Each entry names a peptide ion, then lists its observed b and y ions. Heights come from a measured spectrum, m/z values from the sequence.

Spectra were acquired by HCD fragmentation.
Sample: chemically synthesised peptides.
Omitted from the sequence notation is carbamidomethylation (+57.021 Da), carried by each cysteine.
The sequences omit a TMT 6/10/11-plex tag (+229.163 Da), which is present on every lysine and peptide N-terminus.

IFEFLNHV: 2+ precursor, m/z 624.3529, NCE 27
  255.145 ... 67 y2
  343.254 ... 24 b1
  369.188 ... 22 y3
  490.323 ... 7 b2
  565.813 ... 100 b7++
  619.365 ... 16 b3
  629.341 ... 7 y5
  766.434 ... 20 b4
  879.518 ... 35 b5
  993.561 ... 95 b6

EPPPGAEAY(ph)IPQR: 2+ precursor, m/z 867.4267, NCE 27
  175.119 ... 6 y1
  359.213 ... 100 b1
  400.230 ... 11 y3
  456.266 ... 9 b2
  513.314 ... 2 y4
  553.318 ... 1 b3
  591.271 ... 5 y10++
  639.798 ... 12 y11++
  688.324 ... 67 y12++
  707.393 ... 1 b5
  778.430 ... 2 b6
  907.472 ... 3 b7
  1084.482 ... 2 y9
  1181.535 ... 7 y10
  1221.539 ... 2 b9
  1334.623 ... 5 b10
  1375.641 ... 32 y12

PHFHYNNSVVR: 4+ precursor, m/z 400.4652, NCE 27
  137.597 ... 1 y2++
  175.119 ... 28 y1
  187.132 ... 1 y3++
  230.648 ... 2 y4++
  232.645 ... 5 b2++
  274.187 ... 100 y2
  304.496 ... 1 b5+++
  306.179 ... 1 b3++
  342.510 ... 16 b6+++
  373.256 ... 40 y3
  374.708 ... 33 b4++
  380.524 ... 9 b7+++
  409.535 ... 4 b8+++
  456.240 ... 13 b5++
  460.288 ... 16 y4
  464.282 ... 11 b2
  513.261 ... 39 b6++
  570.283 ... 38 b7++
  574.331 ... 5 y5
  611.350 ... 13 b3
  613.799 ... 8 b8++
  748.409 ... 7 b4

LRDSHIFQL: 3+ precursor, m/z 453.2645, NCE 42
  132.102 ... 13 y1
  250.181 ... 2 b2++
  307.695 ... 21 b3++
  343.254 ... 2 b1
  351.211 ... 18 b4++
  419.740 ... 100 b5++
  476.282 ... 12 b6++
  499.355 ... 2 b2
  549.817 ... 2 b7++
  614.382 ... 3 b3
  701.414 ... 7 b4
  838.473 ... 16 b5

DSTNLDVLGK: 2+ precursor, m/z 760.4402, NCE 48
  345.197 ... 79 b1
  376.276 ... 27 y1
  432.229 ... 33 b2
  433.297 ... 54 y2
  533.277 ... 28 b3
  546.381 ... 28 y3
  645.450 ... 19 y4
  647.320 ... 58 b4
  760.404 ... 11 b5
  873.561 ... 3 y6
  875.431 ... 100 b6
  974.499 ... 6 b7
  987.604 ... 2 y7
  1087.583 ... 2 b8

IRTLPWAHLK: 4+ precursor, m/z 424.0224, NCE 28
  313.713 ... 24 y3++
  376.276 ... 59 y1
  402.243 ... 35 b8+++
  489.360 ... 65 y2
  490.798 ... 12 y6++
  498.813 ... 24 b6++
  534.332 ... 100 b7++
  602.861 ... 24 b8++

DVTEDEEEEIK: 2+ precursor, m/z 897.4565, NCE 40
  345.197 ... 100 b1
  376.276 ... 60 y1
  444.266 ... 34 b2
  489.360 ... 31 y2
  545.313 ... 17 b3
  618.402 ... 18 y3
  674.356 ... 17 b4
  747.445 ... 12 y4
  789.383 ... 51 b5
  876.488 ... 8 y5
  918.425 ... 15 b6
  1005.530 ... 11 y6
  1047.468 ... 17 b7
  1120.557 ... 5 y7
  1176.511 ... 14 b8
  1249.600 ... 3 y8
  1305.553 ... 11 b9
  1350.647 ... 4 y9
  1418.637 ... 3 b10

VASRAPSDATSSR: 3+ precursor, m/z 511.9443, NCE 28
  175.119 ... 25 y1
  262.151 ... 2 y2
  322.208 ... 32 b4++
  329.239 ... 7 b1
  357.727 ... 9 b5++
  400.276 ... 7 b2
  410.693 ... 17 y8++
  446.212 ... 2 y9++
  449.769 ... 3 b7++
  450.231 ... 7 y4
  487.308 ... 5 b3
  507.283 ... 100 b8++
  521.268 ... 62 y5
  524.263 ... 1 y10++
  542.801 ... 9 b9++
  567.779 ... 3 y11++
  593.325 ... 15 b10++
  603.297 ... 15 y12++
  636.295 ... 10 y6
  636.841 ... 18 b11++
  680.357 ... 21 b12++
  723.327 ... 15 y7
  820.380 ... 28 y8
  891.417 ... 12 y9

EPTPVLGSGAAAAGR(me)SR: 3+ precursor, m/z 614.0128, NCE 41
  175.119 ... 10 y1
  245.148 ... 2 y4++
  262.151 ... 4 y2
  280.667 ... 2 y5++
  316.185 ... 3 y6++
  351.704 ... 6 y7++
  359.213 ... 80 b1
  387.222 ... 4 y8++
  415.733 ... 6 y9++
  432.268 ... 1 y3
  456.266 ... 8 b2
  459.249 ... 7 y10++
  487.760 ... 10 y11++
  489.289 ... 4 y4
  544.302 ... 17 y12++
  557.313 ... 100 b3
  560.326 ... 8 y5
  593.836 ... 2 y13++
  631.363 ... 9 y6
  642.363 ... 28 y14++
  654.366 ... 2 b4
  692.886 ... 3 y15++
  702.401 ... 7 y7
  741.413 ... 18 y16++
  753.434 ... 56 b5
  773.438 ... 3 y8
  830.459 ... 7 y9
  833.460 ... 3 b16++
  866.518 ... 6 b6
  917.491 ... 6 y10
  923.540 ... 2 b7
  974.513 ... 15 y11
  1010.572 ... 1 b8
  1067.593 ... 2 b9
  1087.597 ... 5 y12
  1283.718 ... 3 y14